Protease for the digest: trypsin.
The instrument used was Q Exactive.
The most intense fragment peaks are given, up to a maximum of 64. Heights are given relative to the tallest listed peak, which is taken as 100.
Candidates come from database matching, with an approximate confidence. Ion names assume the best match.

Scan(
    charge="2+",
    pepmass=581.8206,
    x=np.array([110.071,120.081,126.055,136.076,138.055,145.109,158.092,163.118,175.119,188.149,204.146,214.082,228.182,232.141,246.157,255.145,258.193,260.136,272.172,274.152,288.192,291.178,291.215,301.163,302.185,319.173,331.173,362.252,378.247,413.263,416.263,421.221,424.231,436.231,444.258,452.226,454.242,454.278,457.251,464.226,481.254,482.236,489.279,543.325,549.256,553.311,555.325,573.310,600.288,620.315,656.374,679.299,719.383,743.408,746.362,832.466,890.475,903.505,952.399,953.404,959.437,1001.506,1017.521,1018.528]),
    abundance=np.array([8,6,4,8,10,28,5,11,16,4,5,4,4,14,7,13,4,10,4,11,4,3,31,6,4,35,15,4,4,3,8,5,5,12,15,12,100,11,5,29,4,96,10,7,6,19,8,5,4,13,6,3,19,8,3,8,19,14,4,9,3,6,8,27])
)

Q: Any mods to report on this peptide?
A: Reportable modification: yes; an iTRAQ 4-plex tag on the N-terminus.

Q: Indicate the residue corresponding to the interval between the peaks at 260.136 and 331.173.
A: The spacing of 71.037 matches alanine (A), whose residue mass is 71.037.

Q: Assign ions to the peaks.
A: y1 at 175.12; y2 at 272.17; y4 at 457.25; y5 at 620.32; y6 at 719.38; y7 at 832.47; y8 at 903.51; b1 at 260.14; b2 at 331.17; b3 at 444.26; b4 at 543.33; y1-NH3 at 158.09; y2-NH3 at 255.15; a1 at 232.14; a3 at 416.26; p-NH3^2 at 573.31; Y immonium at 136.08; intact tag at 145.11

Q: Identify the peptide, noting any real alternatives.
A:
* (itraq4)-DAIVYGQPR [0.99]